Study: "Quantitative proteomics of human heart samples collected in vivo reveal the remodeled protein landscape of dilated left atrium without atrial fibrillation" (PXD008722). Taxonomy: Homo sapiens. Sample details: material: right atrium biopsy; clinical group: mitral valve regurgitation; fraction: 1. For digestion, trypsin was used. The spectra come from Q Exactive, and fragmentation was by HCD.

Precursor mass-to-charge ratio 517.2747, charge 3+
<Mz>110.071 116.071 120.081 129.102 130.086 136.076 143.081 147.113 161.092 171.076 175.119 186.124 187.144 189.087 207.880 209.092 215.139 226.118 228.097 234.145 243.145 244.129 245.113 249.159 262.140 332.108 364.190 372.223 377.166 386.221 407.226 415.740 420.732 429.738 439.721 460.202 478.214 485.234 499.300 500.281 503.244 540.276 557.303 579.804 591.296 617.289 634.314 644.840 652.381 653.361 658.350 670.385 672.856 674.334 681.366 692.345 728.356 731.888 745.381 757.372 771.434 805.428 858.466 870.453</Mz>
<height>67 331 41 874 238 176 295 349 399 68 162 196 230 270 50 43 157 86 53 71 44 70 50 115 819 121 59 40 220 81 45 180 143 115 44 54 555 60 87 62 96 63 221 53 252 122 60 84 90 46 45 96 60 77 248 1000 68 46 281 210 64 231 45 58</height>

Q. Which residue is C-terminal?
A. Lysine, symbol K.

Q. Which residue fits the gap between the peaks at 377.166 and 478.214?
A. The gap amounts to 101.048; the matching residue is threonine (T) at residue mass 101.048.

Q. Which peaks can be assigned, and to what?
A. 147.113 is y1 +K, 262.140 is y2 +D, 377.166 is y3 +N(+0.98), 478.214 is y4 +T, 591.296 is y5 +I, 692.345 is y6 +T, 805.428 is y7 +I, 681.366 is y12++, 731.888 is y13++ +T, 189.087 is b2 +ST, 503.244 is b5 +GKE, 617.289 is b6 +N, 745.381 is b7 +K, 858.466 is b8 +I, 429.738 is b8++, 644.840 is b12++, 129.102 is y1-H2O, 130.086 is y1-NH3, 244.129 is y2-H2O, 245.113 is y2-NH3, 460.202 is y4-H2O, 674.334 is y6-H2O, 579.804 is y10-H2O++, 672.856 is y12-NH3++, 171.076 is b2-H2O, 228.097 is b3-H2O, 485.234 is b5-H2O, 728.356 is b7-NH3, 364.190 is b7-H2O++, 420.732 is b8-H2O++, 161.092 is a2, 186.124 is internal GK, 187.144 is internal IT-CO, 215.139 is internal IT, 243.145 is internal NK, 332.108 is internal TN(+0.98)D, 500.281 is internal KENK

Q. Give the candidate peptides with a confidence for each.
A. STGKENKITITN(+0.98)DK
Match probability: 0.99